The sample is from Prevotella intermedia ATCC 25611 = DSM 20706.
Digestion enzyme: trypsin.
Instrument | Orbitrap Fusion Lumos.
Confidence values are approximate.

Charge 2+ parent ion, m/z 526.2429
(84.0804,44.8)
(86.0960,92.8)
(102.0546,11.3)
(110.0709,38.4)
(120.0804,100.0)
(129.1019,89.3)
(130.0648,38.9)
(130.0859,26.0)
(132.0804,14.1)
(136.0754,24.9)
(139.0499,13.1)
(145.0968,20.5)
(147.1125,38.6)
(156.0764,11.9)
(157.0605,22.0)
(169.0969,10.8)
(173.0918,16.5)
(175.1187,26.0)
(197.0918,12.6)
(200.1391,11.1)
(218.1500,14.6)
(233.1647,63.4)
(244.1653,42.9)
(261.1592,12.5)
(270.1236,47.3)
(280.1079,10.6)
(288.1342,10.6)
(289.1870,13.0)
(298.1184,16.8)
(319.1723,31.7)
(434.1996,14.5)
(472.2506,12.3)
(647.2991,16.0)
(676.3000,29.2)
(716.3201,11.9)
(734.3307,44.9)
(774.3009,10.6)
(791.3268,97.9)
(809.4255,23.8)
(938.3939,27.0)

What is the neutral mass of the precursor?
With 1.00728 as the proton mass, (m/z − 1.00728) × 2 = 1050.471 Da.

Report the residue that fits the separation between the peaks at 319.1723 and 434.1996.
The spacing of 115.0273 matches aspartate (D), whose residue mass is 115.0269.

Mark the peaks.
{"86.0960": "imm. L/I", "120.0804": "imm. F", "175.1187": "y1", "233.1647": "a2", "261.1592": "b2", "319.1723": "y3", "434.1996": "y4", "676.3000": "y6", "774.3009": "y7-NH3", "791.3268": "y7", "938.3939": "y8"}

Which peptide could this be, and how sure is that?
#1 LFDNQDGSR (prob. 0.99)